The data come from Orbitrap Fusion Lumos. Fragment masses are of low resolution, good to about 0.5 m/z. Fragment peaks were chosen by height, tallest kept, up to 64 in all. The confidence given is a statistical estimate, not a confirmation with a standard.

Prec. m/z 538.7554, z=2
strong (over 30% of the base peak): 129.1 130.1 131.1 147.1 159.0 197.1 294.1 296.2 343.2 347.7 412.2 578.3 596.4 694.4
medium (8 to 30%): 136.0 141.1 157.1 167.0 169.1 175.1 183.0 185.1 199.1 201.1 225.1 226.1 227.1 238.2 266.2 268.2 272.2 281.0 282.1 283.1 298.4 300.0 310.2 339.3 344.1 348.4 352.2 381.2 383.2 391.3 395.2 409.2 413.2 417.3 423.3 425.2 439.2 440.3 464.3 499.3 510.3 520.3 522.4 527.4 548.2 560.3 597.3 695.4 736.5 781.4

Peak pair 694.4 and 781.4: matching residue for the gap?
Gap: 87.0 | Match: serine (S) | Residue mass: 87.0

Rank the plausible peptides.
[Dehydrated]-EIASPSS[Phospho]PVK (strong, 95%)

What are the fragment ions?
147.1: y1, 343.2: y3, 510.3: y4, 597.3: y5, 694.4: y6, 347.7: y6^2, 781.4: y7, 391.3: y7^2, 225.1: b2, 296.2: b3, 383.2: b4, 129.1: y1-18, 412.2: y4-98, 499.3: y5-98, 596.4: y6-98, 197.1: a2, 268.2: a3, 413.2: y4-98 iso1, 695.4: y6 iso1

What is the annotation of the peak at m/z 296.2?
What appears at m/z 296.2 is b3, namely the first 3 residues (EIA), charge 1+.